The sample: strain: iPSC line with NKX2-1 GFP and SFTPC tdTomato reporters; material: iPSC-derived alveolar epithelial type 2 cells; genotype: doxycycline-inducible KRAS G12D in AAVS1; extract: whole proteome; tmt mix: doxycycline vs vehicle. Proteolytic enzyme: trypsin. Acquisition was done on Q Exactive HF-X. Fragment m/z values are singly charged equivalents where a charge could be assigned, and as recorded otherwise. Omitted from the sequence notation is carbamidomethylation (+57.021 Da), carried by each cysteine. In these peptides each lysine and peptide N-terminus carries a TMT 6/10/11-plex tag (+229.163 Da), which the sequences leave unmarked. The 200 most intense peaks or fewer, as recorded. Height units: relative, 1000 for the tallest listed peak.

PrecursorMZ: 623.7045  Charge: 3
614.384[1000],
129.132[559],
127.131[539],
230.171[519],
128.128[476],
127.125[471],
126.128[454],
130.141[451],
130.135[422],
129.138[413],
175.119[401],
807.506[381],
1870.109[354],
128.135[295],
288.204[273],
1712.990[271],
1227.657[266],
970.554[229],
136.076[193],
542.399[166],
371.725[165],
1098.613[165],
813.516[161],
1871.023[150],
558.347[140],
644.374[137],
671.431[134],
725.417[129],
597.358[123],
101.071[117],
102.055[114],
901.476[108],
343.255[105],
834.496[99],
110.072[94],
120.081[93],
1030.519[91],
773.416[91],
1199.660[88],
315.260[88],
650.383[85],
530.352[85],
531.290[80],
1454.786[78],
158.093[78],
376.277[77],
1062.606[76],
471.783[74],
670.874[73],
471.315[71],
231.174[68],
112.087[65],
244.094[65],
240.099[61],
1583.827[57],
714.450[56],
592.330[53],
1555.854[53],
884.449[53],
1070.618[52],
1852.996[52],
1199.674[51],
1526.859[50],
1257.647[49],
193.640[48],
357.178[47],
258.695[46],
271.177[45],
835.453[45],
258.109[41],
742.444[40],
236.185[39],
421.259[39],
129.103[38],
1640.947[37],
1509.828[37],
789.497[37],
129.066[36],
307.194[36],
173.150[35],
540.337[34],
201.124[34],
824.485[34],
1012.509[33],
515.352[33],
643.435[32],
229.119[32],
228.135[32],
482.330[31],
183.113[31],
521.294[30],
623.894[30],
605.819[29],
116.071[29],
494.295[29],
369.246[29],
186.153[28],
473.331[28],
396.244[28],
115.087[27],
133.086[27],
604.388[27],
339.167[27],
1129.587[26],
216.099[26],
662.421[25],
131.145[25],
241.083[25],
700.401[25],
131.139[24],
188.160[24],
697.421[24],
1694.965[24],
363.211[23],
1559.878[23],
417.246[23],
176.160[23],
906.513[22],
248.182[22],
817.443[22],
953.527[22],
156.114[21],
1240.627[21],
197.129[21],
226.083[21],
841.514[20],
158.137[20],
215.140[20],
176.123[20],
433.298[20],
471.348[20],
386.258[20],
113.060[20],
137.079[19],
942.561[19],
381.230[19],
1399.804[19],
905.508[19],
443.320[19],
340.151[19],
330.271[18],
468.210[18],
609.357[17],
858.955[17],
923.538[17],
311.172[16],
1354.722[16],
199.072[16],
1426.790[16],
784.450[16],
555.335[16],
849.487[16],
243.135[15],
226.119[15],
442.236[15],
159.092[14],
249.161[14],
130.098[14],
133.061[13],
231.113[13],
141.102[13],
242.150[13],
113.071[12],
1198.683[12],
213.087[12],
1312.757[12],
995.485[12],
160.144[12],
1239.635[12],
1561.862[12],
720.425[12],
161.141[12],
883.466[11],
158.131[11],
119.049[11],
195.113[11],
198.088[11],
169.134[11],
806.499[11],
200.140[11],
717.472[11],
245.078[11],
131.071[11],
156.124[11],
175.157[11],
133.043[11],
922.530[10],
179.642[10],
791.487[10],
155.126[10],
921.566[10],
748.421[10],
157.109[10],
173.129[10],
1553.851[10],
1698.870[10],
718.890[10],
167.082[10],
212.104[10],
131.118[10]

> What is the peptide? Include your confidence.
LQSLYIDQFKR
Est. probability: 99%

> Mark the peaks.
101.071 [immonium Q], 112.087 [immonium R-NH3], 120.081 [immonium F], 126.128 [reporter], 127.125 [reporter], 127.131 [reporter], 128.128 [reporter], 128.135 [reporter], 129.132 [reporter], 129.138 [reporter], 130.135 [reporter], 130.141 [reporter], 131.139 [reporter], 131.145 [reporter], 136.076 [immonium Y], 137.079 [immonium Y M+1], 157.109 [y1-H2O+], 158.093 [y1-NH3+], 175.119 [y1+], 176.123 [y1+ M+1], 230.171 [intact tag], 231.174 [intact tag M+1], 315.260 [a1+], 343.255 [b1+], 357.178 [internal-IDQ], 443.320 [a2+], 471.315 [b2+], 515.352 [y2-NH3+], 530.352 [a3+], 540.337 [b3-H2O+], 558.347 [b3+], 643.435 [a4+], 662.421 [y3-NH3+], 671.431 [b4+], 748.421 [internal-DQFK], 789.497 [y4-H2O+], 806.499 [a5+], 807.506 [y4+], 834.496 [b5+], 905.508 [y5-NH3+], 922.530 [y5+], 1062.606 [b7+], 1198.683 [y7+], 1509.828 [y10-NH3+], 1526.859 [y10+]

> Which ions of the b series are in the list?
b1, b2, b3, b4, b5 and b7.

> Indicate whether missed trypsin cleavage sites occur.
It contains 1, located after K10.